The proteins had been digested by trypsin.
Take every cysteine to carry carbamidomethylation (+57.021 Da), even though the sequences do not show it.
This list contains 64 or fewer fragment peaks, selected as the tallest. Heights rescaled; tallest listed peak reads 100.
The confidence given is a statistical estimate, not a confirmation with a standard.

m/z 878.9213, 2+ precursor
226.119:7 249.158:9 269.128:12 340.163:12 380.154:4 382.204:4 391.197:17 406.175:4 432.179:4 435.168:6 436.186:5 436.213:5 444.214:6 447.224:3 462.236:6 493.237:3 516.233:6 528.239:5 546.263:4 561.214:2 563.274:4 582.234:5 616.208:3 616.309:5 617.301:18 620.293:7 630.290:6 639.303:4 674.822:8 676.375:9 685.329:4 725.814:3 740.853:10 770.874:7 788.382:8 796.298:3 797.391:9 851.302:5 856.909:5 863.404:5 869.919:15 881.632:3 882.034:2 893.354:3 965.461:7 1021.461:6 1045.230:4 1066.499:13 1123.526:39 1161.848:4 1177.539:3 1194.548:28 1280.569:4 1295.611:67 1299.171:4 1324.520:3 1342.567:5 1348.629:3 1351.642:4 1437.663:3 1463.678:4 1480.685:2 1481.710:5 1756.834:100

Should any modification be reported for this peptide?
No modifications to list.

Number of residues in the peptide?
The peptide is 15 residues long.

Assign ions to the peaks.
precursor	1756.834
y11	1295.611
y9	1123.526
y10	1194.548
b6-NH3	617.301
b3	391.197
precursor-H2O^2	869.919
y8	1066.499
y13^2	740.853
y14^2	797.391
a2	249.158
y5	676.375
y12-H2O^2	674.822
y7	965.461
b4	462.236
b6-H2O	616.309
b5-NH3	546.263
b5	563.274
y13-NH3	1463.678
y11-H2O^2	639.303
b12-NH3	1324.520
y12-H2O	1348.629
y10-NH3	1177.539
y13	1480.685

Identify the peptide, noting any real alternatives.
1) YLNATAGTCEEMIKR (99%)

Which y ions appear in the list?
y5, y7, y8, y9, y10, y11, y13 and y14.